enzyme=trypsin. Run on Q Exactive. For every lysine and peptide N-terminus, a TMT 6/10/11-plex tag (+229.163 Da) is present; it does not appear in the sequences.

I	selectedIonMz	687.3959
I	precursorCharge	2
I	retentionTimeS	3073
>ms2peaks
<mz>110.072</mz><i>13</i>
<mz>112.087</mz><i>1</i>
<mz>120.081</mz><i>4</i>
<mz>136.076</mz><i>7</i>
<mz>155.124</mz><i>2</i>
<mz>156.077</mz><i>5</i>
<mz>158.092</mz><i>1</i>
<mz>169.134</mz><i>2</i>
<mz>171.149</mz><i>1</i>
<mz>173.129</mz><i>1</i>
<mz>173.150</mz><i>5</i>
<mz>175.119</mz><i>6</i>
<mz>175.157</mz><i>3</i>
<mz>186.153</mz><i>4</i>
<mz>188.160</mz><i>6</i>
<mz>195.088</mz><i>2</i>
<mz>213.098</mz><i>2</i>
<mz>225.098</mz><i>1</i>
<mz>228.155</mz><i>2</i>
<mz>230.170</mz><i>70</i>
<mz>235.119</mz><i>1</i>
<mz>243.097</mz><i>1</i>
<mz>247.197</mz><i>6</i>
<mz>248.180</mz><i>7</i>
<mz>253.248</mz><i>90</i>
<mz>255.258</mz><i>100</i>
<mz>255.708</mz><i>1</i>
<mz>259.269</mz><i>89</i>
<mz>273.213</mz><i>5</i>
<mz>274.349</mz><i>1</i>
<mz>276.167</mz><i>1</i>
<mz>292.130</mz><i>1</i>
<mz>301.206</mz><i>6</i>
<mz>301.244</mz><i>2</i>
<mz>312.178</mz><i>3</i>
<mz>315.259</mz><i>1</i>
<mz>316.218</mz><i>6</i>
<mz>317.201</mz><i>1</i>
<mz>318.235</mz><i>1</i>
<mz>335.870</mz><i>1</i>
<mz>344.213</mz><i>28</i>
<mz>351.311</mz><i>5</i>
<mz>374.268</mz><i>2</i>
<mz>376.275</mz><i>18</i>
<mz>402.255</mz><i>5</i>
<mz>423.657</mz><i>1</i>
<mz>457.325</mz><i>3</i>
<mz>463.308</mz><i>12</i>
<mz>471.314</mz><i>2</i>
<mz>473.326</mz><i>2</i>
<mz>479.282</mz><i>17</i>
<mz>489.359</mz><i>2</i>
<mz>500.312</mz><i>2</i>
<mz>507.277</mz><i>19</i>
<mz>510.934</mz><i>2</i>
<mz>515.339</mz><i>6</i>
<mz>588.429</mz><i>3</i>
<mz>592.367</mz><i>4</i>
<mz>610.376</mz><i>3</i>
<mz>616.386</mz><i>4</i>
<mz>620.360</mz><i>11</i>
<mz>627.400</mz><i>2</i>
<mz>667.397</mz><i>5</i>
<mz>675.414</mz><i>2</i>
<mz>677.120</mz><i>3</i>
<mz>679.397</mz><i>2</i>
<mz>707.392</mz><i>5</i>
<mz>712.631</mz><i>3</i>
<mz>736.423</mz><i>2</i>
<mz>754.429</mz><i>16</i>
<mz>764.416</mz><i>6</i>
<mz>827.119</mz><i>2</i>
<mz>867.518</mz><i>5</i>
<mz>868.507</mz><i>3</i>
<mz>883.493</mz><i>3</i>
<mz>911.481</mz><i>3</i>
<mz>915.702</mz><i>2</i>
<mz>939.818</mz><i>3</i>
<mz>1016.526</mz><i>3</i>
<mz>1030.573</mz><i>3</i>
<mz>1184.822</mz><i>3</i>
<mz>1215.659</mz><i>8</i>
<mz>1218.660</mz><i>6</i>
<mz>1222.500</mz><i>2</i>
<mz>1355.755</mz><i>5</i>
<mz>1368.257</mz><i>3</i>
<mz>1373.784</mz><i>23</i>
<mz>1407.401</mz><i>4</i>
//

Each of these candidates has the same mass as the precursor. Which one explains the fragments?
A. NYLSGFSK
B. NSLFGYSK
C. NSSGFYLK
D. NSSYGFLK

Best fit: A
The b and y ions that match come to 13 for A, 5 for B, 4 for C and 4 for D.

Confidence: near certain, 99%
Assignments: 120.08: Imm-F, 136.08: Imm-Y, 230.17: cleaved tag, 292.13: int(SGF), 316.22: a1, 344.21: b1, 376.28: y1, 463.31: y2, 479.28: a2, 507.28: b2, 592.37: a3, 610.38: y3, 620.36: b3, 667.40: y4, 679.40: a4, 707.39: b4, 736.42: y5-H2O, 754.43: y5, 764.42: b5, 867.52: y6, 883.49: a6, 911.48: b6, 1030.57: y7, 1373.78: parent